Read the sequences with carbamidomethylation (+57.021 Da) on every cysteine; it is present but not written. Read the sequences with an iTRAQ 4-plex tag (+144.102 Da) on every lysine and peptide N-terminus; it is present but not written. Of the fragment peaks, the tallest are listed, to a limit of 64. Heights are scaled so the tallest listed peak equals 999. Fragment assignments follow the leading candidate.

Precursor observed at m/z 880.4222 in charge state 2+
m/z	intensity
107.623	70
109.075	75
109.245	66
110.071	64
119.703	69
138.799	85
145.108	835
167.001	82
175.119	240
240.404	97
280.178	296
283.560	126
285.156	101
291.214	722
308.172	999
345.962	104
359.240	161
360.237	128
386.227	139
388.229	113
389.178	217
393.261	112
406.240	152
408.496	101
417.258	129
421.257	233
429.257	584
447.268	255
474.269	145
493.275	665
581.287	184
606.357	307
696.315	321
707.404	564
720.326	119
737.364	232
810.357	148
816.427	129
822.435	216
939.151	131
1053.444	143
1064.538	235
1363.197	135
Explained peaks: 291.21: y1 | 406.24: y2 | 493.28: y3 | 606.36: y4 | 707.40: y5 | 822.44: y6 | 1064.54: y8 | 308.17: b1 | 421.26: b2 | 581.29: b3 | 696.32: b4 | 810.36: b5 | 1053.44: b7 | 388.23: y2-H2O | 280.18: a1 | 393.26: a2 | 145.11: intact tag
Sequence: YICDNQDTISS(+27.99)K
Posterior probability: 90%
Modifications: formylation on S11; Calculated mass: 1758.8338 Da; Precursor error: -2.2 ppm; Intensity explained: 62%; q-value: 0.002; Precursor neutral mass: 1758.830 Da

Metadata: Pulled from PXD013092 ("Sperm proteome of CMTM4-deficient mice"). The sample was sourced from Mus musculus. Sample details: material: sperm; itraq mix: Cmtm4 knockout and wild type. The digesting enzyme was trypsin. Spectrometer: Q Exactive.